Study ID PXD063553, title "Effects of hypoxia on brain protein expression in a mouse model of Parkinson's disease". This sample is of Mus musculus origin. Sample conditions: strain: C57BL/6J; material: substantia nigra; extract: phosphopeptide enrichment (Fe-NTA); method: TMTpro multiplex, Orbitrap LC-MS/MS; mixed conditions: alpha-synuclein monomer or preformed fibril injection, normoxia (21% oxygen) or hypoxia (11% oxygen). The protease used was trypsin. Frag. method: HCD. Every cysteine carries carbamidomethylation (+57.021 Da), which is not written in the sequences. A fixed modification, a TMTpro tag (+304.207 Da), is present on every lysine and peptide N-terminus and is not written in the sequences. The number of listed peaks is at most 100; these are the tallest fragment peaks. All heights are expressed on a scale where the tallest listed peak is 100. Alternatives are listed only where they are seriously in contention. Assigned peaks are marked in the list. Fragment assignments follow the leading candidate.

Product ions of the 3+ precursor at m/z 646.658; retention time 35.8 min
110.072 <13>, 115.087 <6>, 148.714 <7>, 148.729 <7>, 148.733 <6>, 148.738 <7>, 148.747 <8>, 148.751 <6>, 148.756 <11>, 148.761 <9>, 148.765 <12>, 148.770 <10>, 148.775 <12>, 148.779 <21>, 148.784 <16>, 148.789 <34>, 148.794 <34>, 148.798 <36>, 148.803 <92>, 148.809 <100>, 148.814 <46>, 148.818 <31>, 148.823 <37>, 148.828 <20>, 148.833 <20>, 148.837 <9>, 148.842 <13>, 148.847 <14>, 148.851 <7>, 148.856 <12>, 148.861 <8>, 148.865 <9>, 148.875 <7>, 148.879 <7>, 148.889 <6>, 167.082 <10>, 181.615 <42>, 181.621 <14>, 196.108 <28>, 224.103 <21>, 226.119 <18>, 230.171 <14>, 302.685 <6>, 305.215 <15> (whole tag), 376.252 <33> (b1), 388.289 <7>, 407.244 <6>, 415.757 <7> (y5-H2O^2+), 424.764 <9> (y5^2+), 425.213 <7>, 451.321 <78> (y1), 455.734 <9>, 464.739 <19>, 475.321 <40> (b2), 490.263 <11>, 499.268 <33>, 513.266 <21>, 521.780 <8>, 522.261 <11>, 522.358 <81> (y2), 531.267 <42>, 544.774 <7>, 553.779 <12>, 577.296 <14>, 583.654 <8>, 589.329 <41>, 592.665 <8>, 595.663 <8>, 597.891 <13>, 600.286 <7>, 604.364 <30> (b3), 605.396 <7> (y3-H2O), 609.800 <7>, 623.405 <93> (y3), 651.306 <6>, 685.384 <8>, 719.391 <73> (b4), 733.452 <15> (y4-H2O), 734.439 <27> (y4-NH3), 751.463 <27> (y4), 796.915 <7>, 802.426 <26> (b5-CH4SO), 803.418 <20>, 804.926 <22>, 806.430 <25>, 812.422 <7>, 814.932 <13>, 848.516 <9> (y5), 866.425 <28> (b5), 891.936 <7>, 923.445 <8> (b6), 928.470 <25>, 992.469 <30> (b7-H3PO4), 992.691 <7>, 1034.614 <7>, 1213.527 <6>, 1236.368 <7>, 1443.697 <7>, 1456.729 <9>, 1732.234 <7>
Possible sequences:
1. AVEDM(ox)GS(ph)PQTAK	99%
Modified residues: oxidation on M5 and phosphorylation on S7
Theoretical neutral mass: 1936.9462 Da
Matched intensity: 32%
Cleavages seen: 11 of 11
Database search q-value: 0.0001
Source protein: Clustered mitochondria protein homolog (Cluh, Q5SW19)
Position in protein: 1294-1305
Protein's organism: Mus musculus
Stretches of unproven order: none